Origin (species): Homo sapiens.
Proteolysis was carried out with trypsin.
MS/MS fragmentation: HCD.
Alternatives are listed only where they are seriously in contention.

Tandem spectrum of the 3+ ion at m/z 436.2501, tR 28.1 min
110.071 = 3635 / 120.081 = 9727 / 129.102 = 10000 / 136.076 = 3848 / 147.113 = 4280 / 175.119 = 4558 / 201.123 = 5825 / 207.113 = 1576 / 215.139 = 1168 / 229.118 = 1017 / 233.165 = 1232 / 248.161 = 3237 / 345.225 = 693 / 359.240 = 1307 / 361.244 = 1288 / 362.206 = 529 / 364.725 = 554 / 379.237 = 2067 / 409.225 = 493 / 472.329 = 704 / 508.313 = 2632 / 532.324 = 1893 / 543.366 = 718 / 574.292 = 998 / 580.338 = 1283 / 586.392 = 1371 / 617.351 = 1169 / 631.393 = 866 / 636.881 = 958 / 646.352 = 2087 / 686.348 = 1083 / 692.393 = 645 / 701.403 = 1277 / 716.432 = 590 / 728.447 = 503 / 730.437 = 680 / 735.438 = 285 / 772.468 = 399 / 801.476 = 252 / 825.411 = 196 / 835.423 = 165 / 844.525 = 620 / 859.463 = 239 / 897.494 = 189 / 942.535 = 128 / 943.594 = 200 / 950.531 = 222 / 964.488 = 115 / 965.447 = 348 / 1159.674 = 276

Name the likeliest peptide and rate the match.
DIKSQNIFLTK
P(correct): 0.99

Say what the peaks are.
y1-H2O: 129.102
F immonium: 120.081
a2: 201.123
y1: 147.113
y2: 248.161
y4: 508.313
y3: 361.244
b6: 686.348
b2: 229.118
int FLT: 362.206
y6: 735.438
y8: 950.531

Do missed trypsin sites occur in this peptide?
Yes: after K3 (1 in all).

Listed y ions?
y1, y2, y3, y4, y6 and y8.

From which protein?
Serine/threonine-protein kinase Nek1 (NEK1, Q96PY6), residues 128 to 138.